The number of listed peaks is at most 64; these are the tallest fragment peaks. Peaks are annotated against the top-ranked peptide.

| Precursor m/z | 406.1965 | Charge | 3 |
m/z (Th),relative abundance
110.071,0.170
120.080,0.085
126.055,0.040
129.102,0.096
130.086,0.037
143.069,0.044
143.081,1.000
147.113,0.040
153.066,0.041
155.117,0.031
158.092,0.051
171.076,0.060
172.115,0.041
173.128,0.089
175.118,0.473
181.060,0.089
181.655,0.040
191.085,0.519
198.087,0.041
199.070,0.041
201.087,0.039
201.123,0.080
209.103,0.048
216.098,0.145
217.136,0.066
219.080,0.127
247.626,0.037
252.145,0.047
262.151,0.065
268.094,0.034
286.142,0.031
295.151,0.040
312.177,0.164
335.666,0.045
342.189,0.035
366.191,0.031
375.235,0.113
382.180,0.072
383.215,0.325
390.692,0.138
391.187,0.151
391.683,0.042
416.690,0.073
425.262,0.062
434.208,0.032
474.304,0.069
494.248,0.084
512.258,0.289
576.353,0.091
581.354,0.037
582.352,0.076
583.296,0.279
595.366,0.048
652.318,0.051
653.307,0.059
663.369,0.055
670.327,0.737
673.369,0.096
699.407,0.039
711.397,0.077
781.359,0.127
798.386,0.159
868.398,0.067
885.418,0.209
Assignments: 175.118 = y1; 312.177 = y2; 383.215 = y3; 512.258 = y4; 583.296 = y5; 670.327 = y6; 335.666 = y6^2; 798.386 = y7; 885.418 = y8; 219.080 = b2; 158.092 = y1-17; 295.151 = y2-17; 366.191 = y3-17; 494.248 = y4-18; 247.626 = y4-18^2; 652.318 = y6-18; 653.307 = y6-17; 781.359 = y7-17; 390.692 = y7-18^2; 391.187 = y7-17^2; 868.398 = y8-17; 434.208 = y8-18^2; 191.085 = a2; 173.128 = LS-28 internal; 198.087 = SQ-18 internal; 201.087 = AE internal; 201.123 = LS internal; 209.103 = AH internal; 216.098 = SQ internal; 110.071 = imm. H
First choice: SMLSQSAEAHR (near certain)
PTMs: none
Formula: C48H81N17O18S
Theoretical neutral mass: 1215.5666 Da
Precursor error: +0.9 ppm
Cleavages seen: 9 of 10
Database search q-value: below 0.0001
Source protein: ATP synthase gamma chain (atpG, P9WPU9)
Residues: 191-201
Organism: Mycobacterium tuberculosis
Precursor neutral mass: 1215.568 Da
Order not shown by the fragments: S1-M2

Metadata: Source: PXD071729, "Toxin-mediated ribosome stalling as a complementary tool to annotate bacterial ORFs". Organism: Mycobacterium tuberculosis H37Rv. Protein digestion was performed with trypsin. The mass spectrometer was Orbitrap Eclipse.